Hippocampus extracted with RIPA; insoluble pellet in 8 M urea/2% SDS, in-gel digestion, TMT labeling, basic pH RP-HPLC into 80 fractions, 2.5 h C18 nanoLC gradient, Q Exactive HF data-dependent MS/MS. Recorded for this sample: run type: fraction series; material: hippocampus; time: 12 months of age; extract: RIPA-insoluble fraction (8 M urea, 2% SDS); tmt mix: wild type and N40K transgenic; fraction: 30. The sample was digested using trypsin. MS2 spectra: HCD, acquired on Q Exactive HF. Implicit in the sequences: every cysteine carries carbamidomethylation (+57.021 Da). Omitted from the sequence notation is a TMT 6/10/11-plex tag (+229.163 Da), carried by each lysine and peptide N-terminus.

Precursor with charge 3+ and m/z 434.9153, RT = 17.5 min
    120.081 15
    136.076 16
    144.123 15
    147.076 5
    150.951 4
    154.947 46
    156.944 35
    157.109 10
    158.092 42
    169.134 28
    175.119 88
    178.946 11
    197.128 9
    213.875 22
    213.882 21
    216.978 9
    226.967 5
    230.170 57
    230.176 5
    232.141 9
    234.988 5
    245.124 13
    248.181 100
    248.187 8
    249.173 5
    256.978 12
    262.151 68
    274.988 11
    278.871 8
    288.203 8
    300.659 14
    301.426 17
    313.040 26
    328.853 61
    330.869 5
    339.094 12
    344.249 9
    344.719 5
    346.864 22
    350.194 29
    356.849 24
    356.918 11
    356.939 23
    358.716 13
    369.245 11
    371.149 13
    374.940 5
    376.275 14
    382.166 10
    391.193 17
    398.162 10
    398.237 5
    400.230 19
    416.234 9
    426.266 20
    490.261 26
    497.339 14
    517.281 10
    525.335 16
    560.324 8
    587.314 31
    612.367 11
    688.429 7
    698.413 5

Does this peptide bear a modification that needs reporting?
Negative.

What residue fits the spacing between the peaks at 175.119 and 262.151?
A gap of 87.032 fits serine (S), residue mass 87.032.

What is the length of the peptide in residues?
Length: 10 residues.

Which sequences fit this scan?
RGVSSPVESR
Posterior probability: 99%

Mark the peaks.
y1-H2O 157.109; y1-NH3 158.092; y1 175.119; tag ion 230.170; y2-NH3 245.124; y2 262.151; b5(2+) 358.716; y3 391.193; b6-H2O(2+) 398.237; b2-NH3 426.266; y4 490.261; b3-NH3 525.335; y5 587.314; b4-NH3 612.367; b5-H2O 698.413

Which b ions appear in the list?
b5.

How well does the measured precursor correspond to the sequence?
The calculated m/z comes out at 434.9158, for an error of -1.1 ppm.

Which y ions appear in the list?
y1, y2, y3, y4 and y5.